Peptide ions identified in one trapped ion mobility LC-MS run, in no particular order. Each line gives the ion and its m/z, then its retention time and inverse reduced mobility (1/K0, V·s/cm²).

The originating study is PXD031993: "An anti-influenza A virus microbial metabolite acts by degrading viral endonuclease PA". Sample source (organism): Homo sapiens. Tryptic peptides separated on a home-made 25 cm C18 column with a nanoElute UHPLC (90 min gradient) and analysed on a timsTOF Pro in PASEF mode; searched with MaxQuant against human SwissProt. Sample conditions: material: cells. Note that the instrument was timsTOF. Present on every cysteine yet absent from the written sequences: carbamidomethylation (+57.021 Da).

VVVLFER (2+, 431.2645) RT 44.2 min; 1/K0 = 0.795
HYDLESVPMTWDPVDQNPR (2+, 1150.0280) RT 61.7 min; 1/K0 = 1.252
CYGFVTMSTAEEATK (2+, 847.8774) RT 45.9 min; 1/K0 = 1.069
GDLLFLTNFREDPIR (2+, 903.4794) RT 71.8 min; 1/K0 = 1.175
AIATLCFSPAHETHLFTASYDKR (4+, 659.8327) RT 50.1 min; 1/K0 = 0.922
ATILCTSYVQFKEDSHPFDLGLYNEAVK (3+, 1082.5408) RT 70.6 min; 1/K0 = 1.166
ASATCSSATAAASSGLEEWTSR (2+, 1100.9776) RT 47.3 min; 1/K0 = 1.264
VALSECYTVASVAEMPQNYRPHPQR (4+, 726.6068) RT 49.0 min; 1/K0 = 0.952
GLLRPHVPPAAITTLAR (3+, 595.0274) RT 44.0 min; 1/K0 = 0.838
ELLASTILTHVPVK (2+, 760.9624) RT 64.1 min; 1/K0 = 1.122
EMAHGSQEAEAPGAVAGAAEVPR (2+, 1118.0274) RT 27.9 min; 1/K0 = 1.243
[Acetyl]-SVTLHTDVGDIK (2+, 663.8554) RT 41.6 min; 1/K0 = 1.002
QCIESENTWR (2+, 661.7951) RT 21.2 min; 1/K0 = 0.945
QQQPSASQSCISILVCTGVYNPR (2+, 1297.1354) RT 62.5 min; 1/K0 = 1.319
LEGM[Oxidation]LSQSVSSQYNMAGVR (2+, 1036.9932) RT 41.7 min; 1/K0 = 1.167
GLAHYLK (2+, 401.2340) RT 15.4 min; 1/K0 = 0.789
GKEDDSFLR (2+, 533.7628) RT 16.8 min; 1/K0 = 0.867
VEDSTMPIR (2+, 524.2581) RT 20.9 min; 1/K0 = 0.826
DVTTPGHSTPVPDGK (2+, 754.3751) RT 14.9 min; 1/K0 = 1.014
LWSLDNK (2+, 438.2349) RT 35.9 min; 1/K0 = 0.797
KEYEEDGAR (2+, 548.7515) RT 6.9 min; 1/K0 = 0.856
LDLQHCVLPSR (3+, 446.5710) RT 35.7 min; 1/K0 = 0.785
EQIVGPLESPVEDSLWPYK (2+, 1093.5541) RT 78.8 min; 1/K0 = 1.227
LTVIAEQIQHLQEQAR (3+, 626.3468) RT 53.5 min; 1/K0 = 0.907
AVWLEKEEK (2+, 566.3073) RT 19.1 min; 1/K0 = 0.933
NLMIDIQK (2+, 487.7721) RT 41.5 min; 1/K0 = 0.855
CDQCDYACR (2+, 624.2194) RT 8.2 min; 1/K0 = 0.925
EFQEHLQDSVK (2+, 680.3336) RT 19.4 min; 1/K0 = 1.009
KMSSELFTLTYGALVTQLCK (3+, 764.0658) RT 81.6 min; 1/K0 = 1.050
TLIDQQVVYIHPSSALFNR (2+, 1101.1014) RT 64.0 min; 1/K0 = 1.269
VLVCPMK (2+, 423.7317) RT 24.0 min; 1/K0 = 0.783
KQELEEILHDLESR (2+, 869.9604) RT 62.7 min; 1/K0 = 1.114
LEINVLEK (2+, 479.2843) RT 44.1 min; 1/K0 = 0.855
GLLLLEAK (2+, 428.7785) RT 53.0 min; 1/K0 = 0.816
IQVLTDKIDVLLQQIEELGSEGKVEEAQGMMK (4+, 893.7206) RT 88.4 min; 1/K0 = 0.932
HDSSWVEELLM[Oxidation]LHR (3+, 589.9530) RT 69.7 min; 1/K0 = 0.880
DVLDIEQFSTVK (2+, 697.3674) RT 64.3 min; 1/K0 = 1.007
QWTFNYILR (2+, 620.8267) RT 69.3 min; 1/K0 = 0.967
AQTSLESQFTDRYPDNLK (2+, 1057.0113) RT 42.1 min; 1/K0 = 1.261
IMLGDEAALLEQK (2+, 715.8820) RT 58.3 min; 1/K0 = 1.014
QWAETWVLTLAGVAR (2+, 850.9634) RT 86.5 min; 1/K0 = 1.090
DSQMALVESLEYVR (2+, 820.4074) RT 72.5 min; 1/K0 = 1.134
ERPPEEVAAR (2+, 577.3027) RT 8.3 min; 1/K0 = 0.900
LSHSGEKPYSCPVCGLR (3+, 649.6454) RT 17.9 min; 1/K0 = 0.866
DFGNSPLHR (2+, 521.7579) RT 18.3 min; 1/K0 = 0.855
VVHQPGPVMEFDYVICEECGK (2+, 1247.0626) RT 62.7 min; 1/K0 = 1.309
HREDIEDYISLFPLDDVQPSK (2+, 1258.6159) RT 76.6 min; 1/K0 = 1.315
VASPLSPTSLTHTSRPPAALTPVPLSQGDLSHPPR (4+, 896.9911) RT 55.2 min; 1/K0 = 1.167
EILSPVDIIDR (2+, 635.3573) RT 66.6 min; 1/K0 = 0.958
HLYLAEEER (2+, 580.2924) RT 17.9 min; 1/K0 = 0.946
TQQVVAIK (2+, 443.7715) RT 17.1 min; 1/K0 = 0.817
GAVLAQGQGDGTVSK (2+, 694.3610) RT 13.8 min; 1/K0 = 0.995
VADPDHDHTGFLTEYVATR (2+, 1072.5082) RT 42.3 min; 1/K0 = 1.210
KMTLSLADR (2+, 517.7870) RT 24.5 min; 1/K0 = 0.890
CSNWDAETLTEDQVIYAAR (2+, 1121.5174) RT 60.9 min; 1/K0 = 1.247
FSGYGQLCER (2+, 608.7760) RT 26.8 min; 1/K0 = 0.926
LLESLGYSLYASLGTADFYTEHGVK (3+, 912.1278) RT 82.4 min; 1/K0 = 1.169
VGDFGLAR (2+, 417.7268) RT 30.1 min; 1/K0 = 0.800
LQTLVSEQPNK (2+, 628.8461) RT 22.7 min; 1/K0 = 0.947
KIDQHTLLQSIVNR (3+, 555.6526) RT 45.2 min; 1/K0 = 0.815
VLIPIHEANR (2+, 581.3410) RT 28.9 min; 1/K0 = 0.940